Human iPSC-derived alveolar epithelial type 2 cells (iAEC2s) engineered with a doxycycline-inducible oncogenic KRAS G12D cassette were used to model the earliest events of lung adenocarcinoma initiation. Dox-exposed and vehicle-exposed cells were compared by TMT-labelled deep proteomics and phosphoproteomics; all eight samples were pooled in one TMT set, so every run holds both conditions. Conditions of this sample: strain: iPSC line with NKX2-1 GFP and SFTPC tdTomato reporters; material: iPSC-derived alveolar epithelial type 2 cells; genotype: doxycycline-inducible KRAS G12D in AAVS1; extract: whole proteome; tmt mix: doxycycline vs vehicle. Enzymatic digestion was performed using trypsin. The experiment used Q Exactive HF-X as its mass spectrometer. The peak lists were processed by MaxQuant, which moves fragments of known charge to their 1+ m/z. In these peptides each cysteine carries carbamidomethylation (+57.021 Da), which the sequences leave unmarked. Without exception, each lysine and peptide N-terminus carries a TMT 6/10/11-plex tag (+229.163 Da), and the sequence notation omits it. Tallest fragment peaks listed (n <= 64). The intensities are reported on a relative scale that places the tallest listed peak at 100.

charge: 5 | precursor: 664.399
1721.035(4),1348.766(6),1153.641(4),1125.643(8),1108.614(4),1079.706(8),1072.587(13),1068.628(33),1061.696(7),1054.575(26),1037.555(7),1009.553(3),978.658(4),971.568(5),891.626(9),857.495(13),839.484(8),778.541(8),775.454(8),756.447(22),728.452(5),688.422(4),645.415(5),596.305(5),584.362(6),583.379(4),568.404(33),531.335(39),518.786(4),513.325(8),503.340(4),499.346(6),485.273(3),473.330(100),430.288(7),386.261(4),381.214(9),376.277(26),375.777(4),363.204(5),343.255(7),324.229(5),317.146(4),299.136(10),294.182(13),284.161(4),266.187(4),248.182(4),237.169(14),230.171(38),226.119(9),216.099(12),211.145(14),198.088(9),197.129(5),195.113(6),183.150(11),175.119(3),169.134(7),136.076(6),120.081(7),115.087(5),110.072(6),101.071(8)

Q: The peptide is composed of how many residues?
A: 25 amino acid residues.

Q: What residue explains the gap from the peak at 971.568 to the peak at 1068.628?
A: The spacing comes out at 97.060. That corresponds to proline (P), residue mass 97.053.

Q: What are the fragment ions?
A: 101.071: Imm-Q; 169.134: VP-CO internal; 183.150: PI-CO internal; 195.113: PP internal; 197.129: VP internal; 198.088: TN-H2O internal; 211.145: PI internal; 216.099: TN internal; 226.119: PQ internal; 230.171: tag ion; 237.169: y2++; 284.161: PVS internal; 294.182: PPV internal; 299.136: TNT-H2O internal; 317.146: TNT internal; 324.229: PLI internal; 343.255: b1; 376.277: y1; 381.214: PPVS internal; 430.288: b2; 473.330: y2; 503.340: a3; 513.325: b3-H2O; 531.335: b3; 568.404: PIK internal; 583.379: y3-H2O; 584.362: y3-NH3; 596.305: PPVSSQ internal; 688.422: y4; 728.452: a5; 756.447: b5; 775.454: y5; 778.541: PIKPL internal; 839.484: b6-H2O; 857.495: b6; 891.626: PIKPLI internal; 971.568: y7; 1054.575: b8-H2O; 1068.628: y8; 1072.587: b8; 1153.641: b9-H2O; 1721.035: b12-H2O

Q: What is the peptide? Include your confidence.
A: ISTPQTNTVPIKPLISTPPVSSQPK
Probability: 99%

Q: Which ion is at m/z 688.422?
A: m/z 688.422 = y4; the last 4 residues (SQPK), charge 1+.

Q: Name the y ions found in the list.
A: y1, y2, y4, y5, y7 and y8.